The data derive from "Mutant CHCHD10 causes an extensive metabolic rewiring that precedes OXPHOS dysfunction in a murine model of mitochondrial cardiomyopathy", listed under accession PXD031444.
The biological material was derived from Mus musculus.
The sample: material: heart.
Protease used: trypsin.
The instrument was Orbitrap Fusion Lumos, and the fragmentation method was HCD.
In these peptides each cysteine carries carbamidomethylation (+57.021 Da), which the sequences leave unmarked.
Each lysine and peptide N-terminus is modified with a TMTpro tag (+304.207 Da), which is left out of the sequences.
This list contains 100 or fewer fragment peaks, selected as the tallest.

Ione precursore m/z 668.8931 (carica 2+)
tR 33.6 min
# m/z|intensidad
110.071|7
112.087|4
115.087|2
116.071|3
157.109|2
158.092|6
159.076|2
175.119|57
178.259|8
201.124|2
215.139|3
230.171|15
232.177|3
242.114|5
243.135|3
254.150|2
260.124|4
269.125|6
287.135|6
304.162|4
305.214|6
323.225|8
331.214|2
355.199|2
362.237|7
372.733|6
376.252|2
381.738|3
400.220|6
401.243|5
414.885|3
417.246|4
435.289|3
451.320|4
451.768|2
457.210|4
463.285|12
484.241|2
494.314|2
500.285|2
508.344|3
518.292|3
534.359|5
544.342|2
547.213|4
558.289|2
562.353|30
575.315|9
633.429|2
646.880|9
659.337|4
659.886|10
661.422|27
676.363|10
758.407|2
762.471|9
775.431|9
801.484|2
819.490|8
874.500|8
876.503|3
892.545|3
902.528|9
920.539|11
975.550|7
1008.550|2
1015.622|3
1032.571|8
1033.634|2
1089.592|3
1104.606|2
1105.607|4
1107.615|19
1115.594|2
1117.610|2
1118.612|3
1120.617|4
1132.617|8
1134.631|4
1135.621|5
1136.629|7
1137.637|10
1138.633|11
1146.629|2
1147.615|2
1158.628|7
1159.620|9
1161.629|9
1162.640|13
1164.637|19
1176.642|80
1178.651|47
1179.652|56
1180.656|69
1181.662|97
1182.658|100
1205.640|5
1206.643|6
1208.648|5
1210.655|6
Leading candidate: GTVVTGTLER (confidence 0.99)
Modified residues: only the fixed ones
Monoisotopic mass: 1335.7683 Da
Precursor error: +2.5 ppm
Cleavages seen: 9 of 9
Precursor neutral mass: 1335.772 Da
Residues the ladder does not order: none
Peak assignments:
ion	m/z
y1+ +R	175.119
y2+ +E	304.162
y3+ +L	417.246
y4+ +T	518.292
y5+ +G	575.315
y6+ +T	676.363
y7+ +V	775.431
y8+ +V	874.500
y9+ +T	975.550
b1+ +G	362.237
b2+ +T	463.285
b3+ +V	562.353
b4+ +V	661.422
b5+ +T	762.471
b6+ +G	819.490
b7+ +T	920.539
y1-H2O+	157.109
y1-NH3+	158.092
y2-NH3+	287.135
y3-NH3+	400.220
y4-H2O+	500.285
y5-NH3+	558.289
y6-NH3+	659.337
y7-NH3+	758.407
b3-H2O+	544.342
b6-H2O+	801.484
b7-H2O+	902.528
a2+	435.289
a3+	534.359
a4+	633.429
a7+	892.545
parent-H2O++	659.886
TGT-H2O internal	242.114
TGT internal	260.124
TVVT internal	401.243
imm R-NH3	112.087
intact tag	305.214